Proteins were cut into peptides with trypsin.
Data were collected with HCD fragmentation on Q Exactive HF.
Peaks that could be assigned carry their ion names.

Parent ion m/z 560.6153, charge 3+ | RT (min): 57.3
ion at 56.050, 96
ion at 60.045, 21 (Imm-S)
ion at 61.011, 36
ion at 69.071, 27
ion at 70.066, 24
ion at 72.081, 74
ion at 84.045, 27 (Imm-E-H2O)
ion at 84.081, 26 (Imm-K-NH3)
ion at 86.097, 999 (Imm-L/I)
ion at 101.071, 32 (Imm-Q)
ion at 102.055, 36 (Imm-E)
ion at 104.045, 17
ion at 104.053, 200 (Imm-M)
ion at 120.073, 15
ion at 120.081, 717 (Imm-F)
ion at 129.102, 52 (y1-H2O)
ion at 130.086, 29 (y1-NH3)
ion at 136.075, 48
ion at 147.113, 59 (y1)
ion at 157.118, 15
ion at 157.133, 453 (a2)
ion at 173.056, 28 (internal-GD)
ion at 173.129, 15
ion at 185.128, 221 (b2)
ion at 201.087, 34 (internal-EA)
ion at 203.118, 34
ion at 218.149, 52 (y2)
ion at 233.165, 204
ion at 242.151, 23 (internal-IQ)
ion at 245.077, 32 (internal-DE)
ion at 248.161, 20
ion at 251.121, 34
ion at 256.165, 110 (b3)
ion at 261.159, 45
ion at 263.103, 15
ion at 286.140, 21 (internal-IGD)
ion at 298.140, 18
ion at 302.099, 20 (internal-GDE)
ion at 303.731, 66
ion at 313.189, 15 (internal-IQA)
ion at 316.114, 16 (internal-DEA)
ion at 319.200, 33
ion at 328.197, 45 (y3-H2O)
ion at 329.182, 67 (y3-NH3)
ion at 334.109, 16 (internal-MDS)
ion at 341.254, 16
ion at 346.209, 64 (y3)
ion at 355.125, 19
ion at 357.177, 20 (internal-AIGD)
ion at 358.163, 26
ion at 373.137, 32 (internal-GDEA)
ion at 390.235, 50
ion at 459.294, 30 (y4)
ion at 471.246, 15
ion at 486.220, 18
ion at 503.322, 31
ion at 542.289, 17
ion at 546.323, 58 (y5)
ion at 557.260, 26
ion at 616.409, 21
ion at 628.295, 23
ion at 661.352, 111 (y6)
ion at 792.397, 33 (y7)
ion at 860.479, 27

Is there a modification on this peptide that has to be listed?
Negative.

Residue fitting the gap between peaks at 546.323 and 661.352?
The two peaks differ by 115.029; this matches aspartate (D), residue mass 115.027.

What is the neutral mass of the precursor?
(m/z − 1.00728) × 3 = 1678.824 Da.

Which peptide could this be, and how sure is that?
AIAIGDEAFMDSIQAK
Posterior probability: 0.99
Also possible: none